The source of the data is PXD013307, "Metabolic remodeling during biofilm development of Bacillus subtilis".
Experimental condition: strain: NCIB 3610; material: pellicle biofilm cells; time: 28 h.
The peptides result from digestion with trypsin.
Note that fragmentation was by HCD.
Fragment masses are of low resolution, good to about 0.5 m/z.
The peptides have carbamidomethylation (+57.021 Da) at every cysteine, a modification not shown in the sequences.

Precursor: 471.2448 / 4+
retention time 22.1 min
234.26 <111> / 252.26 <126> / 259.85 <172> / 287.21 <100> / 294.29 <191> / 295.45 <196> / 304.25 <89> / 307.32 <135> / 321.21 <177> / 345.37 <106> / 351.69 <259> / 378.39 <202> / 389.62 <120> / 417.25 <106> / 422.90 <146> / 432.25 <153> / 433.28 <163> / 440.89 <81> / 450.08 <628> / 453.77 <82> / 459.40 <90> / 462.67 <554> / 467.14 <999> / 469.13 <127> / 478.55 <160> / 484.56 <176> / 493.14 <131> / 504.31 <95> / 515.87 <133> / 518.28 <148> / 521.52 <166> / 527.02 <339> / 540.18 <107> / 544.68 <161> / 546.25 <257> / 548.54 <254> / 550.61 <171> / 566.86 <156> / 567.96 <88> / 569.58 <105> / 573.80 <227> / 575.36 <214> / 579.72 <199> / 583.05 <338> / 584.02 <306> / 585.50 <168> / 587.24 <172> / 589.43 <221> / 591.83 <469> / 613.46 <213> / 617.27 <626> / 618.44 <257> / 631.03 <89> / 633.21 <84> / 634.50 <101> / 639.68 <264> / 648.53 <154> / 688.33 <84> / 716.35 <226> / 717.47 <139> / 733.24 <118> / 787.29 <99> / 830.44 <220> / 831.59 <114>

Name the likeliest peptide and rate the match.
FRELAVNHQSLHESSK [very high]

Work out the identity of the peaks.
[(321.21, "y3"), (450.08, "y4"), (587.24, "y5"), (787.29, "y7"), (633.21, "y11^2"), (546.25, "b4"), (617.27, "b5"), (716.35, "b6"), (830.44, "b7"), (548.54, "b9^2"), (591.83, "b10^2"), (648.53, "b11^2"), (527.02, "y9^2 or y14^3"), (618.44, "b5 13C"), (831.59, "b7 13C")]